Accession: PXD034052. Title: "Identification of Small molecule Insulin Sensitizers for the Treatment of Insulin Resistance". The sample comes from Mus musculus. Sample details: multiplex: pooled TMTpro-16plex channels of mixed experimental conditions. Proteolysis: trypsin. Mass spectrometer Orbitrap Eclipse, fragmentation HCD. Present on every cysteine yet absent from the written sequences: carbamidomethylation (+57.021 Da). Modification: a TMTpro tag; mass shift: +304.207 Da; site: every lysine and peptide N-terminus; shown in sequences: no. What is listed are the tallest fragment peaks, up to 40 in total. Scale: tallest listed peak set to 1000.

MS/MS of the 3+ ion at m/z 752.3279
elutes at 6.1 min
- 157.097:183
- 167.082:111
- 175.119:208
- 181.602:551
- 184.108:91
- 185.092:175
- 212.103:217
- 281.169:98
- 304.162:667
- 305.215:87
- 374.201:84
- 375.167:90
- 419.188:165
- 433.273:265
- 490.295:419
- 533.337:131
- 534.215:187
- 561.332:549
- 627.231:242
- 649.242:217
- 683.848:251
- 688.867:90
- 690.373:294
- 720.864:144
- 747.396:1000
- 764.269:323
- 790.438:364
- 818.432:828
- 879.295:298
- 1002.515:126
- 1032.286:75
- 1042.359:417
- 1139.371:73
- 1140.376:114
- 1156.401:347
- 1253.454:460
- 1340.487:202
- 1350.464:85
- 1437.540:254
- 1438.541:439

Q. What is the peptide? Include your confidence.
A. QGAEGAPSPNYDDDDDER
Confidence in the match: 99%
Alternatives: none

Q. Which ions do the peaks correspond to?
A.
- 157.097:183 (internal-PS-CO)
- 167.082:111 (internal-PS-H2O)
- 175.119:208 (y(1))
- 181.602:551 (unknown)
- 184.108:91 (internal-PN-CO)
- 185.092:175 (internal-PS)
- 212.103:217 (internal-PN)
- 281.169:98 (unknown)
- 304.162:667 (y(2))
- 305.215:87 (tag ion)
- 374.201:84 (unknown)
- 375.167:90 (internal-PNY)
- 419.188:165 (y(3))
- 433.273:265 (b(1))
- 490.295:419 (b(2))
- 533.337:131 (a(3))
- 534.215:187 (y(4))
- 561.332:549 (b(3))
- 627.231:242 (y(10)++)
- 649.242:217 (y(5))
- 683.848:251 (unknown)
- 688.867:90 (unknown)
- 690.373:294 (b(4))
- 720.864:144 (unknown)
- 747.396:1000 (b(5))
- 764.269:323 (y(6))
- 790.438:364 (a(6))
- 818.432:828 (b(6))
- 879.295:298 (y(7))
- 1002.515:126 (b(8))
- 1032.286:75 (unknown)
- 1042.359:417 (y(8))
- 1139.371:73 (y(9)-NH3)
- 1140.376:114 (unknown)
- 1156.401:347 (y(9))
- 1253.454:460 (y(10))
- 1340.487:202 (y(11))
- 1350.464:85 (unknown)
- 1437.540:254 (y(12))
- 1438.541:439 (y(12) 13C)